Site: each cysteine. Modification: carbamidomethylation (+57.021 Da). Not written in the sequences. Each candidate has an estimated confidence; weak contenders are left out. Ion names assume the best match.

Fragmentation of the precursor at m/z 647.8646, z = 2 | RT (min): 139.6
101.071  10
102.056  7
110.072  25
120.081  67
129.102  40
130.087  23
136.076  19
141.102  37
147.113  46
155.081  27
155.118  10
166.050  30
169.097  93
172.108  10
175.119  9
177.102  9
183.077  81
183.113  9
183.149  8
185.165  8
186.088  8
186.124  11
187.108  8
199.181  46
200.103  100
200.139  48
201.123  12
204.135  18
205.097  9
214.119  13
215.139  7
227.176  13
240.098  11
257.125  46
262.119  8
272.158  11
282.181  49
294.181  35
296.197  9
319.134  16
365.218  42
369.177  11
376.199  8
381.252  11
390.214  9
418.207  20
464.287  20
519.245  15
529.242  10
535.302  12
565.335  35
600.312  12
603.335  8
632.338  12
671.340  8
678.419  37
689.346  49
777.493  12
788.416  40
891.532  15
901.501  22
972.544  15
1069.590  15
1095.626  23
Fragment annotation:
y1 +K	147.113
y2 +F	294.181
y3 +A	365.218
y4 +V	464.287
y5 +T	565.335
y6 +I	678.419
y7 +V	777.493
y8 +N	891.532
y10 +GF	1095.626
b2 +AQ	200.103
b3 +G	257.125
y1-H2O	129.102
y1-NH3	130.087
y11-H2O++	603.335
b2-NH3	183.077
b3-NH3	240.098
a2	172.108
int GF-CO	177.102
int TV-H2O	183.113
int QG	186.088
int NV-CO	186.124
int TV	201.123
int GF	205.097
int NV	214.119
int IT	215.139
int FN	262.119
int GFNV	418.207
imm. Q	101.071
imm. F	120.081
Top hit: AQGFNVITVAFK
Match probability: 99%
Modifications: none
Formula: C61H95N15O16
Theoretical neutral mass: 1293.7081 Da
Error: +5.0 ppm
Matched intensity: 51%
Backbone bonds with an ion: 10 of 11
Source protein: VWFA domain-containing protein (CELE_T19D12.1, Q22579)
Residues: 707-718
Protein's organism: Caenorhabditis elegans
Precursor neutral mass: 1293.715 Da

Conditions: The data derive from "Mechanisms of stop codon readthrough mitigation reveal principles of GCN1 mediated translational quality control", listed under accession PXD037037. Species listed for the study: Caenorhabditis elegans and Homo sapiens. Proteolysis: trypsin. Setup: Q Exactive HF, HCD.